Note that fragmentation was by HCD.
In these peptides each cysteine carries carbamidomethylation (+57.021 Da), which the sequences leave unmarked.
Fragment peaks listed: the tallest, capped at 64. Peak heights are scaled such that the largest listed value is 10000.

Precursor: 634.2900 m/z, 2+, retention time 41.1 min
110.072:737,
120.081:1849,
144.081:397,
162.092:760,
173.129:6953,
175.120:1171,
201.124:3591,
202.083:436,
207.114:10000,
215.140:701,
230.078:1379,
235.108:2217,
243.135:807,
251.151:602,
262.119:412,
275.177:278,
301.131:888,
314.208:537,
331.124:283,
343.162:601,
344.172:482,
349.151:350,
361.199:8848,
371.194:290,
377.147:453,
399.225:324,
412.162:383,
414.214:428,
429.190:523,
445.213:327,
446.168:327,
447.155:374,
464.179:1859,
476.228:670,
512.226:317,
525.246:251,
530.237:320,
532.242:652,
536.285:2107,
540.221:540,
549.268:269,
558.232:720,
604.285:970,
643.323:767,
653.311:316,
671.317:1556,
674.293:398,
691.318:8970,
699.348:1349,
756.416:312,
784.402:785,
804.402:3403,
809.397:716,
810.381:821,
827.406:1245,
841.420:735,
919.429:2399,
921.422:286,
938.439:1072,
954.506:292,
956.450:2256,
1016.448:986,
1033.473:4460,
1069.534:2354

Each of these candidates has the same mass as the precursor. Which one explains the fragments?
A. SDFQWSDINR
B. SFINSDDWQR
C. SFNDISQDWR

C - SFNDISQDWR. b and y ions matched to peaks: 1 for A, 5 for B and 11 for C.

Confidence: high
Fragment annotation: 207.114 a2, 691.318 y5, 361.199 y2, 173.129 internal-IS-28, 1033.473 y8, 201.124 internal-IS, 804.402 y6, 919.429 y7, 235.108 b2, 464.179 b4, 120.081 imm F, 230.078 internal-ND, 175.120 y1, 1016.448 y8-17, 604.285 y4, 476.228 y3, 343.162 internal-NDI, 344.172 y2-17, 377.147 internal-FND, 202.083 internal-ND-28, 262.119 internal-FN, 674.293 y5-17, 447.155 b4-17, 349.151 b3, 446.168 b4-18, 331.124 internal-SQD